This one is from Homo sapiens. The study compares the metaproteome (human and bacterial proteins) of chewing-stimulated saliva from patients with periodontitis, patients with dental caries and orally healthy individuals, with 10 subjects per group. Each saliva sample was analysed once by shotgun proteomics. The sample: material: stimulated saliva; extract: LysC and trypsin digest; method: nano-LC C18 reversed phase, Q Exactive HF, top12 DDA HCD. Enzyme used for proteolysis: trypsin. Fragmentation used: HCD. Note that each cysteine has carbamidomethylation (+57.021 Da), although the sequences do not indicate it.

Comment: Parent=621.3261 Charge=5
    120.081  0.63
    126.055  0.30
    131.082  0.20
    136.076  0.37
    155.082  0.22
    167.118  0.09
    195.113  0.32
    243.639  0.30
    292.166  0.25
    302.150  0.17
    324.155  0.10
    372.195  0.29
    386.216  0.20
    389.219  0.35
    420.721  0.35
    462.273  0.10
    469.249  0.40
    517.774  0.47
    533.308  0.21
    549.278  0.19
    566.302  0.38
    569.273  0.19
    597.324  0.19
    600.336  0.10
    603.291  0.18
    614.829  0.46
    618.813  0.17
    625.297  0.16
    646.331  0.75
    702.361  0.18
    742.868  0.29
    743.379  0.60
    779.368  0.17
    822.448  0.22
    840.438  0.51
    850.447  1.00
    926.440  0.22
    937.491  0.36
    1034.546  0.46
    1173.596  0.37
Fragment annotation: {"y4+": 386.216, "y5+ +Y": 549.278, "y6+ +P": 646.331, "y7+ +P": 743.379, "y7++": 372.195, "y8+ +P": 840.438, "y8++": 420.721, "y9+ +P": 937.491, "y9++": 469.249, "y10+ +P": 1034.546, "y10++": 517.774, "y11++ +P": 566.302, "y12++ +P": 614.829, "b2+ +GP": 155.082, "b6+": 569.273, "b9+ +PLA": 850.447, "b12+ +PPQ[Deamidated]": 1173.596, "a9+": 822.448, "internal-PP-CO": 167.118, "internal-PP": 195.113, "internal-PPP": 292.166, "internal-PFG": 302.150, "internal-PPQ[Deamidated]": 324.155, "internal-PPPP": 389.219, "internal-PPGPL": 462.273, "internal-PPGPLA": 533.308, "internal-PFGPGF": 603.291, "internal-PPQ[Deamidated]PFG": 625.297, "F immonium": 120.081, "Y immonium": 136.076}
Best candidate: GPYPPGPLAPPQ[Deamidated]PFGPGFVPPPPPPPYGPGR, tentative; else GPYPPGPLAPPQPFGPGFVPPPPPPPYGPGR picked at isotope +1, speculative
The extra dalton could be deamidation or an isotope peak.
From protein: Submaxillary gland androgen-regulated protein 3B (SMR3B, P02814); Residues: 28-58; Organism: Homo sapiens